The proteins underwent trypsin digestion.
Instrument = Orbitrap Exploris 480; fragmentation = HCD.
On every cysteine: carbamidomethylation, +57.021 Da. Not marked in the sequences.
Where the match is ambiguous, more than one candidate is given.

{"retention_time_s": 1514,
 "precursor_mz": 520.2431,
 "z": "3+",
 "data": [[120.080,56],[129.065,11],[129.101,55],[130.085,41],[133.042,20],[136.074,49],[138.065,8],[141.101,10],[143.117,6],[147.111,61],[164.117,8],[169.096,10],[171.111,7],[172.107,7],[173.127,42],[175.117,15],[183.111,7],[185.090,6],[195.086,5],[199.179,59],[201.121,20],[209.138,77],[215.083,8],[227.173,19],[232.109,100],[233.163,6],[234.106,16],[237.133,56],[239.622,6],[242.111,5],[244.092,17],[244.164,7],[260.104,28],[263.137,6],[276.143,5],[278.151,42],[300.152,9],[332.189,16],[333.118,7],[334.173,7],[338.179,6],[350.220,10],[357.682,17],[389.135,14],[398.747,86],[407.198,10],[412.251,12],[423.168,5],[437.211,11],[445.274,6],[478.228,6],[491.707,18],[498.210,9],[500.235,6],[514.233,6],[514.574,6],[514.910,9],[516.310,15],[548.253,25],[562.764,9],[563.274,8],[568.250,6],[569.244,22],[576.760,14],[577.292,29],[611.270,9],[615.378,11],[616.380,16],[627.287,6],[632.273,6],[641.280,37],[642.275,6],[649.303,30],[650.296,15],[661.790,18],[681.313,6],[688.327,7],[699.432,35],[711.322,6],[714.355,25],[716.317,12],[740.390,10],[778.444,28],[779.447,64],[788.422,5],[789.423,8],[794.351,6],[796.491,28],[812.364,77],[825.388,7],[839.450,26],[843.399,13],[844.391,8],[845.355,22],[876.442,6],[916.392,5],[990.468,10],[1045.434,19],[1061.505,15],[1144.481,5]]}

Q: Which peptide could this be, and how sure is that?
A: HVTCAFEHGLEMK
Match probability: 0.99

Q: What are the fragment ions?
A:
147.11  y1
278.15  y2
407.20  y3
577.29  y5
714.36  y6
357.68  y6++
843.40  y7
990.47  y8
1061.51  y9
611.27  y10++
661.79  y11++
711.32  y12++
237.13  b2
338.18  b3
498.21  b4
569.24  b5
716.32  b6
845.36  b7
491.71  b8++
576.76  b10++
641.28  b11++
129.10  y1-H2O
130.09  y1-NH3
825.39  y7-H2O
632.27  b11-H2O++
209.14  a2
514.23  p-H2O+++
514.57  p-NH3+++
300.15  int. GLE
333.12  int. TCA
437.21  int. EHGL
120.08  F immonium
133.04  C(cam) immonium
514.91  p-NH3+++ 13C

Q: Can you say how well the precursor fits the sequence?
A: +0.4 ppm, based on a calculated m/z of 520.2429.